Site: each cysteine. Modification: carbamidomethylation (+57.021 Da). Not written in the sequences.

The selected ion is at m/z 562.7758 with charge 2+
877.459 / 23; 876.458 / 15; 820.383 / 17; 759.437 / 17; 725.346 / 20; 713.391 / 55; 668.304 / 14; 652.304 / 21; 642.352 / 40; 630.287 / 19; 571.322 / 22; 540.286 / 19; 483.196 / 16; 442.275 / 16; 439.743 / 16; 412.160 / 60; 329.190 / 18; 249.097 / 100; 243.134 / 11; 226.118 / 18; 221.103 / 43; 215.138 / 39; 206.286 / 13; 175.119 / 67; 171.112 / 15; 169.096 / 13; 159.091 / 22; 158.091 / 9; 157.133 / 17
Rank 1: [Gln->pyro-Glu]-QHYAAELPGR, high, 99%
Mods: cyclisation to pyroglutamate on the N-terminus; Calculated mass: 1123.5411 Da; Error: -3.6 ppm; Matched intensity: 66%; Bond coverage: 7 of 9; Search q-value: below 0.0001; Organism: Pseudomonas aeruginosa; Observed mass: 1123.537 Da
Peak labels:
b2	249.10
y1	175.12
b3	412.16
y7	713.39
a2	221.10
y6	642.35
internal-EL-CO	215.14
y5	571.32
y3	329.19
b4	483.20
y4	442.28
y8	876.46
internal-EL	243.13
y1-NH3	158.09

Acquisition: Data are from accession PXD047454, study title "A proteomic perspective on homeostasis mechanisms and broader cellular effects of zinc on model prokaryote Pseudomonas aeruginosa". Sample organism: Pseudomonas aeruginosa PAO1. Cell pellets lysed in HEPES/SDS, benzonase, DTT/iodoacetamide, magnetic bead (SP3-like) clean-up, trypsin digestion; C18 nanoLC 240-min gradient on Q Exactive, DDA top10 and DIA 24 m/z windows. The digestion used trypsin. The peptides were measured on Q Exactive.